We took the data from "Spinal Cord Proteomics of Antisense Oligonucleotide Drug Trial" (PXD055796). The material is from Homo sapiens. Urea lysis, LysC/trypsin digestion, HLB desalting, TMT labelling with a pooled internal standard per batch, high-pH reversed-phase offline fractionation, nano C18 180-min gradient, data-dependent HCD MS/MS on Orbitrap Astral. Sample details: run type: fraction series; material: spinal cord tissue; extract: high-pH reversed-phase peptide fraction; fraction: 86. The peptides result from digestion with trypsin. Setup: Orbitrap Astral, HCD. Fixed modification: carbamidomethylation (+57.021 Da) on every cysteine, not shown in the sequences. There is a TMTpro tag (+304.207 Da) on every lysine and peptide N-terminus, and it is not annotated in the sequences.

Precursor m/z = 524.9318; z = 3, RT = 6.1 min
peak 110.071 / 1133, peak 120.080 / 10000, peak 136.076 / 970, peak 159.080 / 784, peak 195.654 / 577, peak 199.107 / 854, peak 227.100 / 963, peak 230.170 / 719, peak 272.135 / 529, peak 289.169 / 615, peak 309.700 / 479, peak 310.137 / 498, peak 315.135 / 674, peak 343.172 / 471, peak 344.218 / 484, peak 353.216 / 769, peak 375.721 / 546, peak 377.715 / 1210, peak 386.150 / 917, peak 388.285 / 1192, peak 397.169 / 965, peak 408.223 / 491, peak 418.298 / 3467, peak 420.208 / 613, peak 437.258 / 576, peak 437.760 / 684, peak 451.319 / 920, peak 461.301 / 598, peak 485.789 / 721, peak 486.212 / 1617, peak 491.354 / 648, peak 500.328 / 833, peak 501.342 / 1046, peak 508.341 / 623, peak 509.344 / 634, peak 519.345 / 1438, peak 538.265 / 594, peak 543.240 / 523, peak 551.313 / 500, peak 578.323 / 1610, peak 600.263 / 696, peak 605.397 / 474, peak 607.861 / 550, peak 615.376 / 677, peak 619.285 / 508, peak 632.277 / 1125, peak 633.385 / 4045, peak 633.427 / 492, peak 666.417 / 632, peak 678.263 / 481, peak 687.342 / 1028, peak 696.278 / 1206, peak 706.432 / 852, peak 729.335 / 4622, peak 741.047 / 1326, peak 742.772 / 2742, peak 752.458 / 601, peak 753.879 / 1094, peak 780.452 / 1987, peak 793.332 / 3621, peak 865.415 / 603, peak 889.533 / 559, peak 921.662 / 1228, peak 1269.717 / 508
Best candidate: LTNFPEM(ox)MNR
Est. probability: 50%
Other contenders: LTNFPEMM(ox)NR - 45%
Source protein: COP9 signalosome complex subunit 2 (COPS2, P61201) | Organism: Homo sapiens | Observed mass: 1571.774 Da
Fragment ions (first sequence): 120.080 imm(F) | 199.107 internal PE-CO | 227.100 internal PE | 272.135 y2-NH3 | 397.169 y6^2 | 418.298 b1 | 491.354 a2 | 519.345 b2 | 605.397 a3 | 615.376 b3-H2O | 632.277 y5-CH4SO | 633.385 b3 | 678.263 y5-H2O | 696.278 y5 | 729.335 y6-CH4SO | 752.458 a4 | 780.452 b4 | 793.332 y6